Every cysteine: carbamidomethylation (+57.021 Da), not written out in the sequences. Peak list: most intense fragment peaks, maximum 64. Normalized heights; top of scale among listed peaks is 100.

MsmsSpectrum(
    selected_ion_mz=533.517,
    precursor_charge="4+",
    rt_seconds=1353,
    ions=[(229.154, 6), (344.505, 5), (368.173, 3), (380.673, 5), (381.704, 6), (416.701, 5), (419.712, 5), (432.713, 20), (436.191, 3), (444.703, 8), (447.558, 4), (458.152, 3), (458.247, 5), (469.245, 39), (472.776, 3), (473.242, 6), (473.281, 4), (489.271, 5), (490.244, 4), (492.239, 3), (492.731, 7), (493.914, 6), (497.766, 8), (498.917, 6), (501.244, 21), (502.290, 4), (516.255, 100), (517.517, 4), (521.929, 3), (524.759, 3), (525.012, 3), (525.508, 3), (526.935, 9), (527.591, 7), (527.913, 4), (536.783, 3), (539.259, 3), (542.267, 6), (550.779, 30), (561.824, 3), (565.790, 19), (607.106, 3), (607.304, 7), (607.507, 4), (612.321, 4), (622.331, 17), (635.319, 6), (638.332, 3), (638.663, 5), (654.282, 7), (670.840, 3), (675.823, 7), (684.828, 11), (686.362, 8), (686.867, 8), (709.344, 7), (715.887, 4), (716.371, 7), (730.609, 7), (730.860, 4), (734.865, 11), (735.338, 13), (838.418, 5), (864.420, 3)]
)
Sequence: AM[Oxidation]RQQEQLVPGDNGRM[Oxidation]RL (strong)
Explained intensity: 47%; Bonds covered: 6 of 17; From protein: NADH:ubiquinone reductase (non-electrogenic) (CHLRE_05g232200v5, A0A2K3DS00); Protein positions: 128-145; Species: Chlamydomonas reinhardtii
Fragment assignments: 516.255: y9^2, 550.779: b9^2, 501.244: b8^2, 565.790: y10^2, 622.331: y11^2, 686.867: y12^2 isotope, 686.362: y12^2, 444.703: b7^2, 492.731: b8-NH3^2, 542.267: b9-NH3^2, 381.704: y6^2, 344.505: y9^3, 380.673: b6^2, 638.663: y16^3 isotope, 517.517: parent-CH4SO^4, 492.239: b8-H2O^2, 638.332: y16^3, 436.191: b7-NH3^2

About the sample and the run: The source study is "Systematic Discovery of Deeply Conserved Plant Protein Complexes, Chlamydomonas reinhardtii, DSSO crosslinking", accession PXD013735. The sample is from Chlamydomonas reinhardtii. Sample details: run type: fraction series; strain: UTEX 90; material: whole-cell native extract; treatment: DSSO crosslinking (0.5 mM, 1 hour); extract: size exclusion chromatography fraction of native extract; fraction: SEC fraction 10. The peptides result from digestion with chymotrypsin. MS instrument: Orbitrap Fusion Lumos | fragmentation: CID.